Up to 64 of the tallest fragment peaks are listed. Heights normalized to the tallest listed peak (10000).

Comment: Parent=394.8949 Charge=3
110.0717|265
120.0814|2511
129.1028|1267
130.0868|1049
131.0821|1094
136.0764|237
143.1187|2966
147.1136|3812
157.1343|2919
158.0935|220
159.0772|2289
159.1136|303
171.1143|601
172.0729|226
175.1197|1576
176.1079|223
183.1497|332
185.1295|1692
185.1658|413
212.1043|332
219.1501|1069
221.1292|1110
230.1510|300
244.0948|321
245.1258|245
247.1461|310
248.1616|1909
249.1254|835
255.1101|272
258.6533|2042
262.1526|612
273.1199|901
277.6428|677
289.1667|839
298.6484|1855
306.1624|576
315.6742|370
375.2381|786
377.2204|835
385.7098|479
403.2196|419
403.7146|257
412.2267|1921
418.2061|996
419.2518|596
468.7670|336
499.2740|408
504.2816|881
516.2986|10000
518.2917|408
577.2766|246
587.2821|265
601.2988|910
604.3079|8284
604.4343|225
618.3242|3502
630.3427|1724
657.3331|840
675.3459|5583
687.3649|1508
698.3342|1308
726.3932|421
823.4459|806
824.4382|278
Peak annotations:
147.11: y1
726.39: y6
823.45: y7
412.23: y7²⁺
468.77: y8²⁺
247.15: b2
129.10: y1-H2O
130.09: y1-NH3
262.15: y4-H2O²⁺
403.22: y7-H2O²⁺
403.71: y7-NH3²⁺
219.15: a2
110.07: Imm-H
120.08: Imm-F
Suggested sequence: FVIPNAHKEK 99%
Modifications: none | Theoretical neutral mass: 1181.6557 Da | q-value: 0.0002 | Protein: Nitrate reductase (DEACI_1356, A0A8S0VWC2) | Species: Acididesulfobacillus acetoxydans | Order taken from the database: F1-V2, N5-E9

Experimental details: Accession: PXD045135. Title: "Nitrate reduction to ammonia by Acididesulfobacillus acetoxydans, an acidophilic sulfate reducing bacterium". Sample origin: Acididesulfobacillus acetoxydans. The sample: strain: DSM 29876; material: cells; medium: anoxic basal medium with glycerol and yeast extract; time: mid-exponential phase; treatment: nitrate as electron acceptor (20 mM nitrate). Cleaved with trypsin. Instrument: Orbitrap Exploris 480; fragmentation: HCD.